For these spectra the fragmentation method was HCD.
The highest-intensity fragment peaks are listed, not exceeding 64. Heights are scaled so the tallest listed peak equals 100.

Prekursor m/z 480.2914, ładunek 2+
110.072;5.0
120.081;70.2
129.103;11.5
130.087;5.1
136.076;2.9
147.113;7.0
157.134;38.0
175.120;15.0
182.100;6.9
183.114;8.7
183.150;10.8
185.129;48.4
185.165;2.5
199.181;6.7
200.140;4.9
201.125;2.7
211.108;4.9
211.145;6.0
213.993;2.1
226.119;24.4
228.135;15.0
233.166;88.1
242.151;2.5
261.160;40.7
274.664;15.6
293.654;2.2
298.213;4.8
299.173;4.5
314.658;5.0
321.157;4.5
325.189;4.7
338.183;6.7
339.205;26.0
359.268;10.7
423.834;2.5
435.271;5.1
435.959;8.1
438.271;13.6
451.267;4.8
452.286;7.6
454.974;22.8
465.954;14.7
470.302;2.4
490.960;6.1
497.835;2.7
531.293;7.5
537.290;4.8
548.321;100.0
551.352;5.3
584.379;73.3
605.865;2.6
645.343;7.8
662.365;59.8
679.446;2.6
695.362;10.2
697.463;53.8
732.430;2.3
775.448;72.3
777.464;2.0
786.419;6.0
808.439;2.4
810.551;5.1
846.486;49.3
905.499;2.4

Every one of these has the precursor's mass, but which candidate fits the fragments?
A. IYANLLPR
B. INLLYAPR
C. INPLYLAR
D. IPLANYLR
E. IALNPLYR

Candidate E: IALNPLYR.

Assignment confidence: 99%
Interpreted peaks: [(136.08, "immonium Y"), (157.13, "a2"), (175.12, "y1"), (183.15, "internal-PL-CO"), (185.13, "b2"), (200.14, "internal-LN-CO"), (211.15, "internal-PL"), (228.14, "internal-LN"), (274.66, "y4++"), (298.21, "b3"), (299.17, "internal-ALN"), (321.16, "y2-NH3"), (325.19, "internal-LNP"), (338.18, "y2"), (438.27, "internal-LNPL"), (451.27, "y3"), (531.29, "y4-NH3"), (548.32, "y4"), (645.34, "y5-NH3"), (662.37, "y5"), (775.45, "y6"), (846.49, "y7")]